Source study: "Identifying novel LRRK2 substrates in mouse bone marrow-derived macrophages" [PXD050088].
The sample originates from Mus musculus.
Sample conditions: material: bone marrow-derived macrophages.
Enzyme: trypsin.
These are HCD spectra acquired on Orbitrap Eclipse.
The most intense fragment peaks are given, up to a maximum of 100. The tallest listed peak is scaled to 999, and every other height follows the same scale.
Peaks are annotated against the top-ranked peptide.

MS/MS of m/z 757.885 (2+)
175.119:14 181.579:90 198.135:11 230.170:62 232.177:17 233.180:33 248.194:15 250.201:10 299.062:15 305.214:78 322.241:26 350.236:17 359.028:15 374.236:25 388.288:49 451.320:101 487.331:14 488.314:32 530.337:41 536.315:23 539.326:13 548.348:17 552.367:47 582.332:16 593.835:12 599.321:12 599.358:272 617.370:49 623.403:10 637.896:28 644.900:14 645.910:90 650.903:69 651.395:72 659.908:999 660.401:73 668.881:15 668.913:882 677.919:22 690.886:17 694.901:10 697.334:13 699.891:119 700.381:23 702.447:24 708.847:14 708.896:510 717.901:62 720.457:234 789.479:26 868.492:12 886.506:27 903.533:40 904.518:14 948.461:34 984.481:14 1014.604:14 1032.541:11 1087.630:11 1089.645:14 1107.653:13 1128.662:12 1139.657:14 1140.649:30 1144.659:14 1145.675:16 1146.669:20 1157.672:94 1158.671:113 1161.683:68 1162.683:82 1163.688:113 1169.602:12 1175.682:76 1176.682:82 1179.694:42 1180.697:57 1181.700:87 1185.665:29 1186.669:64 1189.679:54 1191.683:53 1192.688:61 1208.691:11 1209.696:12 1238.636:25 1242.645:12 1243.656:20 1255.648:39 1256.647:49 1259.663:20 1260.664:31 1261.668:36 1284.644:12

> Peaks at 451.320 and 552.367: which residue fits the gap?
Observed difference: 101.047. Matching residue: threonine (T). Residue mass: 101.048.

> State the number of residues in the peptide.
Number of residues: 7.

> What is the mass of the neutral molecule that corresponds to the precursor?
The neutral mass is 1513.755 Da, from (m/z − 1.00728) × 2.

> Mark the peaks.
305.214 → cleaved tag
451.320 → y1
530.337 → b2-H3PO4
552.367 → y2
623.403 → y3
697.334 → b3-H3PO4
702.447 → y4-H2O
708.896 → parent-H3PO4++
720.457 → y4
789.479 → y5-H3PO4

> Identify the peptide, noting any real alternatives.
{"(+304.21)-S(+79.97)RS(+79.97)PATK(+304.21)": 0.99}